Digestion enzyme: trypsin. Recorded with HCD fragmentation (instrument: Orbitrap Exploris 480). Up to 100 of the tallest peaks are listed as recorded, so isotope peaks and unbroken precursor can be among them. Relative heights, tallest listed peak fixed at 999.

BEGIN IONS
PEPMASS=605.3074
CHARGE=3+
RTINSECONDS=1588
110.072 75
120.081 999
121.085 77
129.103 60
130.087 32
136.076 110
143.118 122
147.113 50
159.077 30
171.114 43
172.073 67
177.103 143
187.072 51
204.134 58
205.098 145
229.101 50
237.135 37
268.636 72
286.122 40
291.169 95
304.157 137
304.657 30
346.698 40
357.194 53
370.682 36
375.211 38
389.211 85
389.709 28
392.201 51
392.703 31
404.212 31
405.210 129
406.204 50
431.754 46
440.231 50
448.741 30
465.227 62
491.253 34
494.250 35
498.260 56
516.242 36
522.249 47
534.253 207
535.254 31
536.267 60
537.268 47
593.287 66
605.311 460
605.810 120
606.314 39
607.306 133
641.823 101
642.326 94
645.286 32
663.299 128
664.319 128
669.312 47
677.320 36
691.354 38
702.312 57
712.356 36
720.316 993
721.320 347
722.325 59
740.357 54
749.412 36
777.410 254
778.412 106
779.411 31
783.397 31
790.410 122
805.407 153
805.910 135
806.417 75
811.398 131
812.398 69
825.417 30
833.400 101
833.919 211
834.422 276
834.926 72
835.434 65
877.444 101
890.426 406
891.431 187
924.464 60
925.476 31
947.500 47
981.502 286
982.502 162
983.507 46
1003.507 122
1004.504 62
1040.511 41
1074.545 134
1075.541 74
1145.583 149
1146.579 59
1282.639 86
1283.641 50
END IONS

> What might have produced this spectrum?
FGPMVHAALGIGEENSGK (prob. 0.99)

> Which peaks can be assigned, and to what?
110.072 [immonium H], 120.081 [immonium F], 121.085 [immonium F M+1], 129.103 [y1-H2O], 130.087 [y1-NH3], 143.118 [LG-CO internal], 147.113 [y1], 159.077 [GE-CO internal], 171.114 [LG internal], 177.103 [a2], 187.072 [GE internal], 204.134 [y2], 205.098 [b2], 229.101 [PM internal], 237.135 [VH internal], 286.122 [GPM internal], 291.169 [y3], 370.682 [b7++], 405.210 [y4], 406.204 [b8++], 465.227 [PMVH internal], 491.253 [b10++], 516.242 [y5-H2O], 534.253 [y5], 535.254 [y5 M+1], 536.267 [PMVHA internal], 607.306 [PMVHAA internal], 641.823 [y13++], 642.326 [y13++ M+1], 645.286 [y6-H2O], 663.299 [y6], 669.312 [b6], 691.354 [y14++], 702.312 [y7-H2O], 720.316 [y7], 721.320 [y7 M+1], 722.325 [y7 M+2], 740.357 [b7], 783.397 [a8], 805.407 [y16++], 805.910 [y16++ M+1], 806.417 [y16++ M+2], 811.398 [b8], 812.398 [b8 M+1], 833.400 [y8], 833.919 [y17++], 834.422 [y17++ M+1], 834.926 [y17++ M+2], 835.434 [y17++ M+3], 890.426 [y9], 891.431 [y9 M+1], 981.502 [b10], 982.502 [b10 M+1], 983.507 [b10 M+2], 1003.507 [y10], 1004.504 [y10 M+1], 1074.545 [y11], 1075.541 [y11 M+1], 1145.583 [y12], 1146.579 [y12 M+1], 1282.639 [y13], 1283.641 [y13 M+1]
Probable co-eluting peptide: GNYSSWLEQK (2+), giving 172.073 [b2], 404.212 [y3], 790.410 [y6], 877.444 [y7], 1040.511 [y8]